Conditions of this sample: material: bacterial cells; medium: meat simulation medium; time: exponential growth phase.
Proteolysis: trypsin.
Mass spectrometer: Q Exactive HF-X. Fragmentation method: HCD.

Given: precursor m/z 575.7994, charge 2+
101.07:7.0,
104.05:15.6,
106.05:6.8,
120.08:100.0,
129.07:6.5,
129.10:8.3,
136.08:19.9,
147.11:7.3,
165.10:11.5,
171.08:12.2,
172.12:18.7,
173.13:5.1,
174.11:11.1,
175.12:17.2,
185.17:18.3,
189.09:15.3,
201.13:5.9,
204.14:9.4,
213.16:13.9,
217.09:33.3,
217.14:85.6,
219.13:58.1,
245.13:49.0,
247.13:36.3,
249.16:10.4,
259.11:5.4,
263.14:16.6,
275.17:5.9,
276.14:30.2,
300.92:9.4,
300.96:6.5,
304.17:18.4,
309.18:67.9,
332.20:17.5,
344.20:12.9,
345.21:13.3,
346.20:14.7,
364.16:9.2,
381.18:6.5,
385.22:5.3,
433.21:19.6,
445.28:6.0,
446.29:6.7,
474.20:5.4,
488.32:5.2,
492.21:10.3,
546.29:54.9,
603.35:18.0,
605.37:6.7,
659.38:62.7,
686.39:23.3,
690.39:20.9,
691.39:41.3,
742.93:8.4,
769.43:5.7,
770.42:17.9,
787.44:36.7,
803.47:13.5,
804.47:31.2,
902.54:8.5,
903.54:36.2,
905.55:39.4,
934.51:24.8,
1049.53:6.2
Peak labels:
  101.07 immonium Q
  120.08 immonium F
  175.12 y1
  189.09 a2
  217.09 b2
  304.17 y2
  364.16 b3
  385.22 y6-H2O 2+
  433.21 y3
  474.20 b4-H2O
  492.21 b4
  546.29 y4
  659.38 y5
  769.43 y6-H2O
  770.42 y6-NH3
  787.44 y6
  934.51 y7
  1049.53 y8
Proposed peptide: TDFQILEER
Reliability: 99%
Mods: none | Elemental formula: C50H79N13O18 | Error: +15.3 ppm | Cleavages seen: 8 of 8 | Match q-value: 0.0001 | Measured neutral mass: 1149.584 Da